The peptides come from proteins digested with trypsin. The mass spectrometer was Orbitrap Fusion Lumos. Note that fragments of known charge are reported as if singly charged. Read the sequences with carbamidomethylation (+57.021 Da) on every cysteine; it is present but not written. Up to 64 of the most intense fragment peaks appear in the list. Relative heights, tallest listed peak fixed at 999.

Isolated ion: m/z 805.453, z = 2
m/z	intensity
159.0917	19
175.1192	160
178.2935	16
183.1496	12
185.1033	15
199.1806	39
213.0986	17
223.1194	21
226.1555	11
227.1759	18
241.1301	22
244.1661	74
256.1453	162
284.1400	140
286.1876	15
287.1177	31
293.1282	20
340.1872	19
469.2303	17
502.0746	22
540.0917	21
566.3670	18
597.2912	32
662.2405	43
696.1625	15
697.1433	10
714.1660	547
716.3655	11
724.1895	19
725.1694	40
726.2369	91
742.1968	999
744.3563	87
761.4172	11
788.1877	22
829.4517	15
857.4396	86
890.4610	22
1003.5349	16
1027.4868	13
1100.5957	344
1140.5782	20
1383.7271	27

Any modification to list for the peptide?
None to report.

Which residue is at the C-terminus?
K = lysine.

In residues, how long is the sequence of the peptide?
13 residues in total.

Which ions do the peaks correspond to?
244.1661 (y_2 +PK); 761.4172 (y_6); 890.4610 (y_7 +E); 1003.5349 (y_8 +L); 1100.5957 (y_9 +P); 1383.7271 (y_11 +PW); 227.1759 (b_2 +LI); 226.1555 (y_2-H2O); 199.1806 (a_2); 159.0917 (immonium W)

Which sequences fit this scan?
LIPWPLEEQFIPK 99%